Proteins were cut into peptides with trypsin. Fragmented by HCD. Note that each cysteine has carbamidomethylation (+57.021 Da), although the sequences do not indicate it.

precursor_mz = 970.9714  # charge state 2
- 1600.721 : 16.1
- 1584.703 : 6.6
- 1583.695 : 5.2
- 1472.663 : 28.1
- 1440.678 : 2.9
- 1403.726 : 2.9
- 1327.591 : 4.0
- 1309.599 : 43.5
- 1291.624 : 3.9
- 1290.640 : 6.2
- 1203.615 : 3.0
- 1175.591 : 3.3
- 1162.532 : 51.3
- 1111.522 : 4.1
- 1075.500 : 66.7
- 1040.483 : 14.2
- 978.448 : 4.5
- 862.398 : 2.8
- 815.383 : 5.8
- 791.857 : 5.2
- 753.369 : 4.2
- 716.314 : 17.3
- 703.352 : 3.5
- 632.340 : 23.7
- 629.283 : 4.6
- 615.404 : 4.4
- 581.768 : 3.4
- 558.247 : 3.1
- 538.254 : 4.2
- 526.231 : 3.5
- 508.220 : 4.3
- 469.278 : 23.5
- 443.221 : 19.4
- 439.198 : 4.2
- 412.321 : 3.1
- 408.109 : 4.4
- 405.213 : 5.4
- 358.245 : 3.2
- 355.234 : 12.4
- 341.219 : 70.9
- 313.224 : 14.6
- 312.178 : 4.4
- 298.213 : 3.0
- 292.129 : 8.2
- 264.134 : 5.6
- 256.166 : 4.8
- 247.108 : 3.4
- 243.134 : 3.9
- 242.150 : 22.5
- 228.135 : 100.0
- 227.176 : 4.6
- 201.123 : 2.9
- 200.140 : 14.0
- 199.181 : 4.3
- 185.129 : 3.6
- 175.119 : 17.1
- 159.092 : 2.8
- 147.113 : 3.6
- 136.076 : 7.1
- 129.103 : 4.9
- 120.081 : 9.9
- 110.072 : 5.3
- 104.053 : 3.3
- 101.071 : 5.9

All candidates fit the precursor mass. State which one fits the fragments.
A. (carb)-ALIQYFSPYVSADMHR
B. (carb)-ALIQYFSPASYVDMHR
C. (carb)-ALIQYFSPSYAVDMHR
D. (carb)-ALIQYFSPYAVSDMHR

The answer is (carb)-ALIQYFSPYVSADMHR, option A.

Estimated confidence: almost certain
Assignments:
175.12  y1
312.18  y2
443.22  y3
558.25  y4
629.28  y5
716.31  y6
815.38  y7
978.45  y8
1075.50  y9
538.25  y9²⁺
1162.53  y10
581.77  y10²⁺
1309.60  y11
1472.66  y12
1600.72  y13
228.14  b2
341.22  b3
469.28  b4
632.34  b5
1583.70  y13-NH3
791.86  y13-H2O²⁺
200.14  a2
313.22  a3
199.18  internal LI-CO
227.18  internal LI
242.15  internal IQ
264.13  internal QY-CO
292.13  internal QY
355.23  internal LIQ
405.21  internal IQY
439.20  internal QYF
526.23  internal QYFS
101.07  imm(Q)
104.05  imm(M)
110.07  imm(H)
120.08  imm(F)
136.08  imm(Y)
1584.70  y13-NH3+i